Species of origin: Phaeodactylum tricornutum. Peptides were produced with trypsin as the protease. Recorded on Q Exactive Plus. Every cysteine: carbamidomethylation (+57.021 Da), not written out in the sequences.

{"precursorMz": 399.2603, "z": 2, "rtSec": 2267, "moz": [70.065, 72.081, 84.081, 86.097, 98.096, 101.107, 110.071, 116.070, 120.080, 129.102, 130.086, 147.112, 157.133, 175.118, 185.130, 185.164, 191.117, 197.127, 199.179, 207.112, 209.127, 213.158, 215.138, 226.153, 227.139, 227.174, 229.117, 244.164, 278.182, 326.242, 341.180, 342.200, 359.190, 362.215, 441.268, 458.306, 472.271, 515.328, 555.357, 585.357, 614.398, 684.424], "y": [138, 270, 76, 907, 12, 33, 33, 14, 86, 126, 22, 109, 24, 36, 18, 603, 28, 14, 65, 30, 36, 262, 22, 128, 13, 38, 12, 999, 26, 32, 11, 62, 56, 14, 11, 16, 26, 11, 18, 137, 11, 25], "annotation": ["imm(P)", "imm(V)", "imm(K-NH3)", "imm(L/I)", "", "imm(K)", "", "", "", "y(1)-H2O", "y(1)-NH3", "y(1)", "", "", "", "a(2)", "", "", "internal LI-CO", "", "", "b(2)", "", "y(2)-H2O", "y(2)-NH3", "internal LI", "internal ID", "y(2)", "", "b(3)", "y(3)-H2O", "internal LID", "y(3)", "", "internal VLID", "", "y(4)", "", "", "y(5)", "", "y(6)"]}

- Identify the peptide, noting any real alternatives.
  LVLIDPK, probability 99%

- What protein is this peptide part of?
  Uncharacterized protein (PTTT1_LOCUS30580, A0A8J9X5B4), residues 45 to 51.